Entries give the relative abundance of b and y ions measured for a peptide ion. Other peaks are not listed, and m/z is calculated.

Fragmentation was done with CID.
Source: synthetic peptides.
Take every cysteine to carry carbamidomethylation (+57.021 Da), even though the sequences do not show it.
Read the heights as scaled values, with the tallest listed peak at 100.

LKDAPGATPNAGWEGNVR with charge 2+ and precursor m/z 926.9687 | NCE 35
[
[274.187,0.3] y2
[357.213,3.2] b3
[388.230,0.7] y3
[426.235,0.4] b9++
[428.250,7.3] b4
[445.252,10.3] y4
[483.256,0.3] b10++
[525.303,1.5] b5
[547.285,0.6] b12++
[550.268,2.8] y10++
[574.294,6.8] y5
[582.325,1.2] b6
[600.791,1.6] y11++
[636.310,1.5] y12++
[640.325,0.8] b13++
[653.362,5.5] b7
[664.821,0.4] y13++
[713.347,42.1] y14++
[733.357,0.5] b15++
[748.866,33.4] y15++
[754.409,23.7] b8
[760.374,3.7] y6
[790.379,1.1] b16++
[806.379,1.7] y16++
[817.395,13.3] y7
[851.462,2.9] b9
[870.427,8.7] y17++
[888.432,8.1] y8
[965.505,3.6] b10
[1002.475,3.0] y9
[1036.542,5.1] b11
[1093.564,2.6] b12
[1099.528,100.0] y10
[1200.576,33.8] y11
[1271.613,8.3] y12
[1279.643,4.0] b13
[1328.634,9.4] y13
[1408.686,10.9] b14
[1425.687,83.7] y14
[1465.707,0.9] b15
[1496.724,13.3] y15
[1579.750,1.0] b16
[1611.751,13.3] y16
[1678.818,4.4] b17
]

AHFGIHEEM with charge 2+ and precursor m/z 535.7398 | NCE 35
[
[150.058,0.3] y1
[207.100,0.1] b4++
[209.103,44.9] b2
[273.105,0.1] y4++
[279.101,2.6] y2
[332.172,6.0] b6++
[356.172,21.0] b3
[358.158,0.3] y6++
[396.693,16.9] b7++
[408.144,3.0] y3
[413.193,2.9] b4
[431.692,0.3] y7++
[461.214,100.0] b8++
[500.221,24.1] y8++
[526.277,10.6] b5
[545.202,9.7] y4
[658.286,2.8] y5
[663.336,18.2] b6
[715.308,24.3] y6
[792.379,15.5] b7
[862.376,67.8] y7
[921.421,3.8] b8
[999.435,0.1] y8
]

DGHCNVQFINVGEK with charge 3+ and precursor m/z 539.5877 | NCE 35
[
[167.092,0.1] y3++
[173.056,0.1] b2
[216.626,0.1] y4++
[273.648,1.1] y5++
[276.155,2.3] y2
[292.598,1.0] b5++
[330.190,5.8] y6++
[333.177,6.8] y3
[342.132,32.9] b6++
[403.724,27.1] y7++
[406.161,73.4] b7++
[432.245,4.7] y4
[467.753,23.4] y8++
[479.695,39.1] b8++
[517.287,7.4] y9++
[546.288,28.1] y5
[574.309,0.3] y10++
[584.188,11.7] b5
[593.259,5.2] b10++
[642.793,12.5] b11++
[654.324,0.8] y11++
[659.372,48.8] y6
[671.304,6.3] b12++
[683.257,23.5] b6
[722.854,0.1] y12++
[735.825,7.5] b13++
[751.364,0.3] y13++
[806.441,100.0] y7
[811.315,18.5] b7
[934.499,19.4] y8
[958.384,7.3] b8
[1033.568,0.1] y9
[1071.468,0.7] b9
[1185.511,0.2] b10
]

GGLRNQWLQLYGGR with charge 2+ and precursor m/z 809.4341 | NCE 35
[
[228.134,0.4] b3
[232.140,0.8] y2
[289.162,23.6] y3
[384.235,24.9] b4
[452.225,51.3] y4
[463.254,7.2] b8++
[498.278,25.2] b5
[527.283,9.7] b9++
[560.799,1.8] y9++
[565.309,65.0] y5
[583.825,8.9] b10++
[626.337,28.6] b6
[665.357,4.4] b11++
[693.368,61.7] y6
[695.871,17.2] y11++
[722.378,10.2] b13++
[752.413,15.8] y12++
[780.923,36.9] y13++
[806.452,1.9] y7
[812.416,4.8] b7
[925.500,50.8] b8
[992.531,100.0] y8
[1053.559,69.2] b9
[1120.590,46.9] y9
[1166.643,56.1] b10
[1234.633,90.3] y10
[1329.706,33.8] b11
[1386.728,8.2] b12
[1390.734,0.2] y11
[1443.749,29.7] b13
]

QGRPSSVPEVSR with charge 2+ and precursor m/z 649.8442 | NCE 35
[
[186.087,0.3] b2
[262.151,4.9] y2
[307.156,5.5] b6++
[342.188,20.8] b3
[361.219,39.8] y3
[387.211,3.3] y7++
[405.217,5.8] b8++
[439.241,1.3] b4
[479.254,3.5] y9++
[490.262,4.7] y4
[519.272,9.1] b10++
[526.273,2.9] b5
[557.304,21.2] y10++
[562.788,5.6] b11++
[587.315,52.5] y5
[613.305,6.4] b6
[686.383,8.4] y6
[712.374,37.4] b7
[773.415,8.9] y7
[809.426,2.8] b8
[860.447,5.5] y8
[938.469,57.1] b9
[957.500,100.0] y9
[1037.537,12.7] b10
[1124.569,18.0] b11
[1170.623,1.5] y11
]

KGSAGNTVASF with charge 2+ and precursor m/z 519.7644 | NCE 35
[
[166.086,28.3] y1
[186.124,0.3] b2
[201.111,0.6] b5++
[253.118,57.3] y2
[258.132,0.3] b6++
[273.156,0.6] b3
[308.656,0.4] b7++
[324.155,22.9] y3
[344.193,2.2] b4
[358.190,2.2] b8++
[393.709,7.1] b9++
[401.214,0.9] b5
[423.224,6.2] y4
[437.225,37.3] b10++
[515.257,0.1] b6
[524.271,0.1] y5
[616.305,7.6] b7
[638.314,0.7] y6
[695.336,1.6] y7
[715.373,54.1] b8
[766.373,0.8] y8
[786.410,100.0] b9
[853.405,0.3] y9
[873.442,60.9] b10
[910.427,0.1] y10
]

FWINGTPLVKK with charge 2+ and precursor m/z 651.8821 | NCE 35
[
[275.208,7.2] y2
[334.155,80.5] b2
[343.234,0.5] y6++
[374.276,3.6] y3
[428.766,4.3] y8++
[447.239,8.6] b3
[485.308,23.2] y9++
[487.360,3.1] y4
[561.282,6.1] b4
[578.348,27.3] y10++
[578.829,27.3] b10++
[584.413,30.1] y5
[618.303,4.8] b5
[685.461,8.7] y6
[719.351,3.3] b6
[742.482,33.0] y7
[816.404,1.1] b7
[856.525,86.5] y8
[929.488,1.4] b8
[969.609,100.0] y9
[1028.556,4.6] b9
[1155.688,2.8] y10
[1156.651,4.0] b10
]